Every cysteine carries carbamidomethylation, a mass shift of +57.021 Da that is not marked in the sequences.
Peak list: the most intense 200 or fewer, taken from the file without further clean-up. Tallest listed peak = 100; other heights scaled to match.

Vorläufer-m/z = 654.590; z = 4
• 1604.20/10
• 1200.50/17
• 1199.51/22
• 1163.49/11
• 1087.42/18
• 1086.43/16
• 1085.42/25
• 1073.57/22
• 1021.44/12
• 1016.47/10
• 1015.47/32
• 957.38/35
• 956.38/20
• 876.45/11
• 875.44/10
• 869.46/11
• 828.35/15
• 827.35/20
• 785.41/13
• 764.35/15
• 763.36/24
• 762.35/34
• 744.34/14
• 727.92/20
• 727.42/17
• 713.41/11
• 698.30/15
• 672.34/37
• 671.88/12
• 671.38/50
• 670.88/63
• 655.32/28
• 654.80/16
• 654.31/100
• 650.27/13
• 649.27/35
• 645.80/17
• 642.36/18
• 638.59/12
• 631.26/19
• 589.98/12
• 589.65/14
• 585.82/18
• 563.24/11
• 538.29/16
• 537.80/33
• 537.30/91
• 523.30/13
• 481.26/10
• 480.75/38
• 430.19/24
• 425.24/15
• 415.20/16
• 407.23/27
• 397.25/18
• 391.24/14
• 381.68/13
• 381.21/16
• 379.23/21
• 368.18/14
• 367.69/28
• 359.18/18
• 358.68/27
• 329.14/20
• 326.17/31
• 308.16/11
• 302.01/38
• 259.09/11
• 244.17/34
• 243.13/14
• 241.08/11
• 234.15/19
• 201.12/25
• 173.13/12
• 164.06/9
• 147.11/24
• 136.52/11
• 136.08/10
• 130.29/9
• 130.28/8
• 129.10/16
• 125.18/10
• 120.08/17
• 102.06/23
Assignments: 120.08: immonium F | 129.10: y1-H2O | 136.08: immonium Y | 147.11: y1 | 234.15: y2 | 326.17: internal-DLP | 381.21: y3 | 480.75: b9²⁺ | 481.26: b9²⁺ M+1 | 537.30: b10²⁺ | 537.80: b10²⁺ M+1 | 585.82: b11²⁺ | 638.59: precursor-CH4SO⁴⁺ | 642.36: b12²⁺ | 670.88: b13²⁺ | 671.38: b13²⁺ M+1 | 671.88: b13²⁺ M+2 | 672.34: y5 | 727.42: b14²⁺ | 727.92: b14²⁺ M+1 | 785.41: y6 | 1015.47: y8 | 1016.47: y8 M+1 | 1073.57: b10
Call: IRPGGVHQDLPLGLM[Oxidation]DDIYQFSK (secure)
Elemental formula: C117H183N31O35S | Monoisotopic mass: 2614.3214 Da | Bond coverage: 12 of 22 | From protein: NADH dehydrogenase [ubiquinone] iron-sulfur protein 2, mitochondrial (NDUFS2, O75306) | Residues: 227-249 | Protein's organism: Homo sapiens | Order not shown by the fragments: I1-D9, Y19-Q20

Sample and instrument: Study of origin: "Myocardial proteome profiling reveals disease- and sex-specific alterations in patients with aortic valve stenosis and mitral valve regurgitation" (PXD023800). The sample comes from Homo sapiens. Cleavage enzyme: trypsin. The technique used to fragment the peptides was HCD.